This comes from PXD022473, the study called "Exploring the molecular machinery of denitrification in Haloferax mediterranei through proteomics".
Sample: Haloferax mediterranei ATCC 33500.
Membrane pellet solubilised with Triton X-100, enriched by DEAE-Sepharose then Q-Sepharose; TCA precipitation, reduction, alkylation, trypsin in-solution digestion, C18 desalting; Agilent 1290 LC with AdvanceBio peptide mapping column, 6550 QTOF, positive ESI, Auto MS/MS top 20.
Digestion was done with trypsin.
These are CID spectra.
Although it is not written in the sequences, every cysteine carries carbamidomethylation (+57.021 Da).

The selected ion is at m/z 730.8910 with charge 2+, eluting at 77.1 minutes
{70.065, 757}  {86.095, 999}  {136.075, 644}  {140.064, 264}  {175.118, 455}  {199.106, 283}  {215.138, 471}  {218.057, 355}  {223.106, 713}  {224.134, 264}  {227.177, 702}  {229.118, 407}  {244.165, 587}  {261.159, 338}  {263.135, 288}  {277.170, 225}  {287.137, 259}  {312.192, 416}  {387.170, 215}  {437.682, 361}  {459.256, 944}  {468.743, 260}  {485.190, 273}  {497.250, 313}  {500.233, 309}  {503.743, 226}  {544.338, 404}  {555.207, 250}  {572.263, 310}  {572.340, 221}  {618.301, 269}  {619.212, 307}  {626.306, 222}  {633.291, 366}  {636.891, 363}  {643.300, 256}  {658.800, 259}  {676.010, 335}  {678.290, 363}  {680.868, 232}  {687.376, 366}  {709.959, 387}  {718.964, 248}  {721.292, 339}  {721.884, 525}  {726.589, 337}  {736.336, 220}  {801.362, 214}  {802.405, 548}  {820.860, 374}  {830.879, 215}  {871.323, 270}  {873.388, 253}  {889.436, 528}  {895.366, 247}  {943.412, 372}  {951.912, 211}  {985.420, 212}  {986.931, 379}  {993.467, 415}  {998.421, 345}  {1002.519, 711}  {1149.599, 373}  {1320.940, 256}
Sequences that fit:
  TPLFLSDGGVDAIR (99%)
Calculated mass: 1459.7671 Da; Protein: Uncharacterized protein (HFX_4035, I3R920); Location: 229-242; Measured neutral mass: 1459.767 Da
Interpreted peaks: P immonium = 70.07 | L/I immonium = 86.10 | y1 = 175.12 | b2 = 199.11 | b3 = 312.19 | b4 = 459.26 | b5 = 572.34 | y7 = 687.38 | precursor-H2O^2 = 721.88 | y8 = 802.41 | y9 = 889.44 | y10 = 1002.52 | y11 = 1149.60